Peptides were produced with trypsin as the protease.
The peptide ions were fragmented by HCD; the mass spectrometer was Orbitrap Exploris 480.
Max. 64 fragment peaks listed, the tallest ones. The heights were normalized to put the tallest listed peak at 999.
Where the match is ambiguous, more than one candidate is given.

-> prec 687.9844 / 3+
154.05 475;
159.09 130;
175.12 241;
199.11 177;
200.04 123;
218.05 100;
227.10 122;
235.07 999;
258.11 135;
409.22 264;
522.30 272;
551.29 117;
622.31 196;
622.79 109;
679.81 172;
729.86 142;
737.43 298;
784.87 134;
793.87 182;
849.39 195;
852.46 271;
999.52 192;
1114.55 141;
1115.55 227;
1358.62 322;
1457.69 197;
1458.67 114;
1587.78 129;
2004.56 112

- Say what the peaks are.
  175.12: y1, 409.22: y3, 522.30: y4, 737.43: y6, 852.46: y7, 999.52: y8, 1114.55: y9, 1358.62: y11, 679.81: y11++, 1457.69: y12, 793.87: y13++, 235.07: b2, 784.87: y13-H2O++, 849.39: y14-NH3++, 258.11: internal QE

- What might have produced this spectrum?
  #1 SM[+15.9949]IQEVDEDFDSKLSFR: confident, 99%

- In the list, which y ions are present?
  y1, y3, y4, y6, y7, y8, y9, y11, y12 and y13.

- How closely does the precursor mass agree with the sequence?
  The expected m/z is 687.9860, making the error -2.3 ppm.

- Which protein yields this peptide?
  EF-hand domain-containing protein D2 (Efhd2, Q9D8Y0), residues 135 to 151.

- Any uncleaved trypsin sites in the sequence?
  The enzyme failed to cut after K13, giving a count of 1.